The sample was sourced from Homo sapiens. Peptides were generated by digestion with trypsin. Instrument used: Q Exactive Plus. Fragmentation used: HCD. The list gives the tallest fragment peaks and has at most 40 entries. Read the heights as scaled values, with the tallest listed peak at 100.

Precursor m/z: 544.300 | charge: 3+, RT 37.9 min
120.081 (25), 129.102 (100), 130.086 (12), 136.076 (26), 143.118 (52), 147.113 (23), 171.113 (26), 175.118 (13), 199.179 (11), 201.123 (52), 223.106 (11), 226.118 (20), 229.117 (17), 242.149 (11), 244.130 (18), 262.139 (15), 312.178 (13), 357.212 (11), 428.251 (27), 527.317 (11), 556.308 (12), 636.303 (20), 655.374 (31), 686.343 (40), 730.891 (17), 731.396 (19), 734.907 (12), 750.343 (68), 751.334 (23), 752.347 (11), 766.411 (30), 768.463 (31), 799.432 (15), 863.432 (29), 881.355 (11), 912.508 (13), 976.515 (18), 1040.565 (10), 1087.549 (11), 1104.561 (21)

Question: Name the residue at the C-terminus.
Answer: Lysine (K).

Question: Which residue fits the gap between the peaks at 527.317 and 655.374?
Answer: Taking the difference yields 128.057, in agreement with glutamine (Q), residue mass 128.059.

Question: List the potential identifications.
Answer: VADKIQLINNM(+15.99)LDK
How sure: 99%

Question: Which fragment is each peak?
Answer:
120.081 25 unknown
129.102 100 y1-H2O
130.086 12 y1-NH3
136.076 26 unknown
143.118 52 a2
147.113 23 y1
171.113 26 b2
175.118 13 unknown
199.179 11 unknown
201.123 52 int. LD-CO
223.106 11 unknown
226.118 20 unknown
229.117 17 int. LD
242.149 11 int. IQ
244.130 18 y2-H2O
262.139 15 y2
312.178 13 unknown
357.212 11 y3-H2O
428.251 27 int. ADKI
527.317 11 b5
556.308 12 unknown
636.303 20 y5
655.374 31 b6
686.343 40 y6-CH4SO
730.891 17 y12^2+
731.396 19 y12^2+ M+1
734.907 12 unknown
750.343 68 y6
751.334 23 unknown
752.347 11 unknown
766.411 30 y13^2+
768.463 31 b7
799.432 15 y7-CH4SO
863.432 29 y7
881.355 11 unknown
912.508 13 unknown
976.515 18 y8
1040.565 10 unknown
1087.549 11 y9-NH3
1104.561 21 y9

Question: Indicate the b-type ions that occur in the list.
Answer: b2, b5, b6 and b7.